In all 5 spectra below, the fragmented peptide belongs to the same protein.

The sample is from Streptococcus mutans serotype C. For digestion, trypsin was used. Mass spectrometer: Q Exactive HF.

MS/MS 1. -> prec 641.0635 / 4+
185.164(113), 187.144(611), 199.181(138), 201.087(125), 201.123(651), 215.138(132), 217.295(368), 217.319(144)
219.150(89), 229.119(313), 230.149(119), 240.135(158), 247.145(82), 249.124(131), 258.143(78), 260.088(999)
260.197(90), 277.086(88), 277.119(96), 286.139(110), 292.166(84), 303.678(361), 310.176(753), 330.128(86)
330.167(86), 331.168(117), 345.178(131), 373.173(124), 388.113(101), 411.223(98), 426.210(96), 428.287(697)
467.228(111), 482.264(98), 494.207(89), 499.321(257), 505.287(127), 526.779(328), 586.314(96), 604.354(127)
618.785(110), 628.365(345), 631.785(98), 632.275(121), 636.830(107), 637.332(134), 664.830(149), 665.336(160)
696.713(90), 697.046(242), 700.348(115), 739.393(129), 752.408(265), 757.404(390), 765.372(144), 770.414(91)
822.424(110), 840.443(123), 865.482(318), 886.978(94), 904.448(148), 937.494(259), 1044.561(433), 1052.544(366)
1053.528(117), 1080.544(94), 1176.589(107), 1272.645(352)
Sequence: KPAAHVFTAEFEAEEM[+15.9949]EEAPAIK
How sure: high
Peak identities: internal-PAA = 240.135, y2 = 260.197, internal-EAE = 330.128, y4 = 428.287, y5 = 499.321, b5 = 505.287, b10(2+) = 526.779, b6 = 604.354, y6 = 628.365, b12(2+) = 664.830, b12(2+) iso1 = 665.336, b13(2+) = 700.348, y7-18 = 739.393, y7 = 757.404, y8-64 = 840.443, y8 = 904.448, b10 = 1052.544

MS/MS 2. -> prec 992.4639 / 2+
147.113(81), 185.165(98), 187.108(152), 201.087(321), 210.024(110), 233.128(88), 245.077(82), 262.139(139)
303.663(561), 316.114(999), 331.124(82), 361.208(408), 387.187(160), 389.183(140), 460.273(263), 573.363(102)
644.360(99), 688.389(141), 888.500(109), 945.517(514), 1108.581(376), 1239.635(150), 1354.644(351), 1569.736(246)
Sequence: AEDVSQDMYGSIDLVVDK
How sure: high
Peak identities: y1 = 147.113, internal-VS = 187.108, b2 = 201.087, internal-ED = 245.077, y2 = 262.139, b3 = 316.114, internal-SQD = 331.124, y3 = 361.208, y4 = 460.273, y5 = 573.363, y6 = 688.389, y8 = 888.500, y9 = 945.517, y10 = 1108.581, y11 = 1239.635, y12 = 1354.644, y14 = 1569.736

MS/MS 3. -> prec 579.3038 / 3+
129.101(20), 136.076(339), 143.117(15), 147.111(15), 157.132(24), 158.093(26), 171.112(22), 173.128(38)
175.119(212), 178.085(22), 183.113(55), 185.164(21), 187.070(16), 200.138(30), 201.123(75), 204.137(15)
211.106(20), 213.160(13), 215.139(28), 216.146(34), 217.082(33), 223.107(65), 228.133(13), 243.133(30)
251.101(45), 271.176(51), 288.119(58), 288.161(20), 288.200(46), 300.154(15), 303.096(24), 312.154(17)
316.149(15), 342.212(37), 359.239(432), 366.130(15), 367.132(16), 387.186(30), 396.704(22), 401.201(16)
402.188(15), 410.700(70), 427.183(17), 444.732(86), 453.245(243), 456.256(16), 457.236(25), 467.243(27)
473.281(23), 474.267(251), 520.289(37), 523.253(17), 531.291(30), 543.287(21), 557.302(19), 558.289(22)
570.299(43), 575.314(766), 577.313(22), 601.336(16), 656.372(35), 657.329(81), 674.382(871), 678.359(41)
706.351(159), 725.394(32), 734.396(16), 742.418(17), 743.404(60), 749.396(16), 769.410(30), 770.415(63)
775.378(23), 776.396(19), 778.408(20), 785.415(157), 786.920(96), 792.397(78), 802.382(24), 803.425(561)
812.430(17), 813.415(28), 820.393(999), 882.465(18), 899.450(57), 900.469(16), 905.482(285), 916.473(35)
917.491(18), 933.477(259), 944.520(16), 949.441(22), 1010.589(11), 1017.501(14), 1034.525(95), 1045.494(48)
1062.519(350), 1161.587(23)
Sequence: YSIRGENIEVTDAIR
How sure: high
Peak identities: immonium Y = 136.076, y1-17 = 158.093, internal-SI-28 = 173.128, y1 = 175.119, internal-SI-18 = 183.113, internal-GE = 187.070, internal-NI-28 = 200.138, internal-SI = 201.123, internal-IE-28 = 215.139, internal-TD = 217.082, a2 = 223.107, internal-NI = 228.133, internal-IE = 243.133, b2 = 251.101, y2-17 = 271.176, internal-TDA = 288.119, y5(2+) = 288.161, y2 = 288.200, internal-DAI = 300.154, internal-VTD = 316.149, y3-17 = 342.212, y3 = 359.239, internal-VTDA = 387.186, internal-TDAI = 401.201, b7-17(2+) = 402.188, b7(2+) = 410.700, y4-18 = 456.256, y4-17 = 457.236, b8(2+) = 467.243, y4 = 474.267, b4 = 520.289, b9-17(2+) = 523.253, y5-18 = 557.302, y5-17 = 558.289, y5 = 575.314, b5 = 577.313, y6-18 = 656.372, y6 = 674.382, a6 = 678.359, b6 = 706.351, y13-18(2+) = 734.396, y13(2+) = 743.404, y14-17(2+) = 778.408, y7-18 = 785.415, y14(2+) = 786.920, a7 = 792.397, b7-18 = 802.382, y7 = 803.425, b7 = 820.393, a8 = 905.482, b8 = 933.477, a9 = 1034.525, b9-17 = 1045.494, b9 = 1062.519, b10 = 1161.587

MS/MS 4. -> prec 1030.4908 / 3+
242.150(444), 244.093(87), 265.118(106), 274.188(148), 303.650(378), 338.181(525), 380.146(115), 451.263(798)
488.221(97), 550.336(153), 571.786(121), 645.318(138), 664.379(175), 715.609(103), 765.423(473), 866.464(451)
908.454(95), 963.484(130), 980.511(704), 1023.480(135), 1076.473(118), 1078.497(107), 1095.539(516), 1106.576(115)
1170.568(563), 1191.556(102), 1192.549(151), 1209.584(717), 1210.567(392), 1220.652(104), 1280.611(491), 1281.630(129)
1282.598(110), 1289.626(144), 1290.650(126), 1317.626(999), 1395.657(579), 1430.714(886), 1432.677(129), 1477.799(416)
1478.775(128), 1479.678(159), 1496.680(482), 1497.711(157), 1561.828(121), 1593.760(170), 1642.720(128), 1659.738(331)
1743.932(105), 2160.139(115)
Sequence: LQMDLLGHDFFIYTDANDNTTNVLYR
How sure: high
Peak identities: b2 = 242.150, internal-YT = 265.118, y2 = 338.181, internal-YTD = 380.146, y3 = 451.263, b4 = 488.221, y4 = 550.336, y5 = 664.379, y6 = 765.423, y7 = 866.464, b8 = 908.454, y8-17 = 963.484, y8 = 980.511, b9 = 1023.480, y9-17 = 1078.497, y9 = 1095.539, b10 = 1170.568, y10-18 = 1191.556, y10-17 = 1192.549, y10 = 1209.584, y11 = 1280.611, a11 = 1289.626, b11 = 1317.626, y12 = 1395.657, b12 = 1430.714, y13-17 = 1479.678, y13 = 1496.680, b13 = 1593.760, y14-17 = 1642.720, y14 = 1659.738

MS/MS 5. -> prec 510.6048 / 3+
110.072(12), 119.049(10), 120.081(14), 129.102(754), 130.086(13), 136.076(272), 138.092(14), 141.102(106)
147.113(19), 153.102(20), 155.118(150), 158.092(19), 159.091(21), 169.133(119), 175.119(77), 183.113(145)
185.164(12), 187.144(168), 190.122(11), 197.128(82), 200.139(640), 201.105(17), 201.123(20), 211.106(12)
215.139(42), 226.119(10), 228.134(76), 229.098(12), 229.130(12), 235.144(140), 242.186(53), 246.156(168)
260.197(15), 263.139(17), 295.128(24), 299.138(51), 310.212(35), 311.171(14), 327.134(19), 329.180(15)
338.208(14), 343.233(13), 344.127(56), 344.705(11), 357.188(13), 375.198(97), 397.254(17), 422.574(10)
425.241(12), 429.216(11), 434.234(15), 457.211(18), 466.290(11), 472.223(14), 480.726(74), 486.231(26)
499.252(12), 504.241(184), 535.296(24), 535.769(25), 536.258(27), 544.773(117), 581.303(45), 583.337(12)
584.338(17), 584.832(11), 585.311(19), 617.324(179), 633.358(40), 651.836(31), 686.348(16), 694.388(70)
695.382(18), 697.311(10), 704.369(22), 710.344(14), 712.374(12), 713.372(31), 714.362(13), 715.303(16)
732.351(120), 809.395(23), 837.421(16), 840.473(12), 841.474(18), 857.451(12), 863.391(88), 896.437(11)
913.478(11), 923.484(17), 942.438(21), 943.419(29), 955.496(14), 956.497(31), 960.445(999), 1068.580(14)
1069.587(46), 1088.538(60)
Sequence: NITLKPMDIEEAR
How sure: high
Peak identities: y1-17 = 158.092, y1 = 175.119, internal-IT-28 = 187.144, internal-IT-18 = 197.128, a2 = 200.139, internal-PM-28 = 201.105, b2-17 = 211.106, internal-IT = 215.139, b2 = 228.134, internal-PM = 229.098, y2-17 = 229.130, internal-LK = 242.186, y2 = 246.156, b3-18 = 311.171, b3 = 329.180, internal-TLK = 343.233, internal-PMD = 344.127, y3-18 = 357.188, y3 = 375.198, b4-17 = 425.241, internal-PMDI = 457.211, internal-KPMD = 472.223, y8(2+) = 480.726, y4-18 = 486.231, y4 = 504.241, y9-18(2+) = 535.769, y9-17(2+) = 536.258, y9(2+) = 544.773, y5 = 617.324, y11(2+) = 651.836, y6 = 732.351, y7 = 863.391, b8 = 913.478, y8-18 = 942.438, y8-17 = 943.419, y8 = 960.445, y9 = 1088.538
Probable second peptide in the scan: YVPVIDKEWHLK (3+, m/z 509.62): y1 = 147.113, y2 = 260.197, b2 = 263.139, y3 = 397.254, y4 = 583.337, y5 = 712.374, y6 = 840.473, y7 = 955.496, y8 = 1068.580

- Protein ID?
  Ribosome hibernation promoting factor (raiA, A0AAX1K1E3).

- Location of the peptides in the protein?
  YSIRGENIEVTDAIR (4-18), AEDVSQDMYGSIDLVVDK (67-84), KPAAHVFTAEFEAEEMEEAPAIK (104-126), NITLKPMDIEEAR (132-144), LQMDLLGHDFFIYTDANDNTTNVLYR (145-170).

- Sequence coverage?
  That is 95 of 182 residues, so 52%.